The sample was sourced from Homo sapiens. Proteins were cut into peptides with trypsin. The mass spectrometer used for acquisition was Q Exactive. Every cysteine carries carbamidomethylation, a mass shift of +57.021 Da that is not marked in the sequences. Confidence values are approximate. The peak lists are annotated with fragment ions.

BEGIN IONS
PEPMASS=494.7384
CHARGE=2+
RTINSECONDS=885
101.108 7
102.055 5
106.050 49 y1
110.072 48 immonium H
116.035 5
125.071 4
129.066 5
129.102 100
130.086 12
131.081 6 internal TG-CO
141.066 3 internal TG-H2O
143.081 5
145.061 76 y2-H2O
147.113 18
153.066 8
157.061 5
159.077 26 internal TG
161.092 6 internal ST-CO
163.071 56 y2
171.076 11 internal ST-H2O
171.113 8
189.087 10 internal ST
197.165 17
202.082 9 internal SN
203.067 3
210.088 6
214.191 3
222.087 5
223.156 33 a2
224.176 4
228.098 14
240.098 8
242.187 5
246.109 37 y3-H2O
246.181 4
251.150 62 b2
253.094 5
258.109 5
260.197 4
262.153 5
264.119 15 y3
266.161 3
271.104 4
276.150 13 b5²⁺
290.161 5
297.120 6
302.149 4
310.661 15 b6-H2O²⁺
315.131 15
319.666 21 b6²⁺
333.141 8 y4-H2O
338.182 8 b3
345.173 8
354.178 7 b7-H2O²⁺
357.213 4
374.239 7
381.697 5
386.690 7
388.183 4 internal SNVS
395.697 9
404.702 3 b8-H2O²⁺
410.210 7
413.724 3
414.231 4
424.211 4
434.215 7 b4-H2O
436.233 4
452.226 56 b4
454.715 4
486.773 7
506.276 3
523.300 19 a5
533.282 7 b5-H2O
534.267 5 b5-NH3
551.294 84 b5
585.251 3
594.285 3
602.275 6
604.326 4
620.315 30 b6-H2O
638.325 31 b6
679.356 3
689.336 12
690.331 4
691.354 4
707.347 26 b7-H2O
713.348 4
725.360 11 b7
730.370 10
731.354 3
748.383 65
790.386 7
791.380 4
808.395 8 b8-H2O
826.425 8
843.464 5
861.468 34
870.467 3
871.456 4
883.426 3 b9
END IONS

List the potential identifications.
{"HLSNVSSTGS": "firm, 99%"}

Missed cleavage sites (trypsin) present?
Missed cleavages: none.

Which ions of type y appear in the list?
y1, y2 and y3.

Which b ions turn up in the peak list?
b2, b3, b4, b5, b6, b7 and b9.

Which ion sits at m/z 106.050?
It is y1 at m/z 106.050: the last residue (S), charge 1+.